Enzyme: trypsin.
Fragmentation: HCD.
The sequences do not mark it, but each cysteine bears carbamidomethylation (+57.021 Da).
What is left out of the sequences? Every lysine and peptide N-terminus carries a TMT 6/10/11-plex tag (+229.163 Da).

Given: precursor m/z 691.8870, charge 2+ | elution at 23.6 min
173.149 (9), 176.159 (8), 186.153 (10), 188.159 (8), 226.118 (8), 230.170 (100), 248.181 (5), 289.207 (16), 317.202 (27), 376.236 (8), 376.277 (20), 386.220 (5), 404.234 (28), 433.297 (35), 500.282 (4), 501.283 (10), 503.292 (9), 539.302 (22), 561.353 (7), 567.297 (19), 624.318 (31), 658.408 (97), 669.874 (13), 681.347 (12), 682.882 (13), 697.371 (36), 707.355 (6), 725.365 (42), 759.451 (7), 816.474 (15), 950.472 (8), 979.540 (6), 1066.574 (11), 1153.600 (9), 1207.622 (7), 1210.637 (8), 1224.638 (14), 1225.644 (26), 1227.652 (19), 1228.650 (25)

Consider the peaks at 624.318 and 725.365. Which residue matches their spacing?
Difference 101.047, in line with threonine (T) (residue mass 101.048).

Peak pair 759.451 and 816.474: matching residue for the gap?
gap=57.023; residue=glycine (G); residue mass=57.021

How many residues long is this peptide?
The peptide is 9 residues long.

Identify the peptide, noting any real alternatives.
SSYGTPQGK
Conf.: 99%
Next best: n/a

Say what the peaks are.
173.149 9 ?
176.159 8 ?
186.153 10 ?
188.159 8 ?
226.118 8 internal PQ
230.170 100 whole tag
248.181 5 ?
289.207 16 a1+
317.202 27 b1+
376.236 8 a2+
376.277 20 y1+
386.220 5 b2-H2O+
404.234 28 b2+
433.297 35 y2+
500.282 4 ?
501.283 10 ?
503.292 9 ?
539.302 22 a3+
561.353 7 y3+
567.297 19 b3+
624.318 31 b4+
658.408 97 y4+
669.874 13 ?
681.347 12 ?
682.882 13 parent-H2O++
697.371 36 a5+
707.355 6 b5-H2O+
725.365 42 b5+
759.451 7 y5+
816.474 15 y6+
950.472 8 b7+
979.540 6 y7+
1066.574 11 y8+
1153.600 9 ?
1207.622 7 ?
1210.637 8 ?
1224.638 14 ?
1225.644 26 ?
1227.652 19 ?
1228.650 25 ?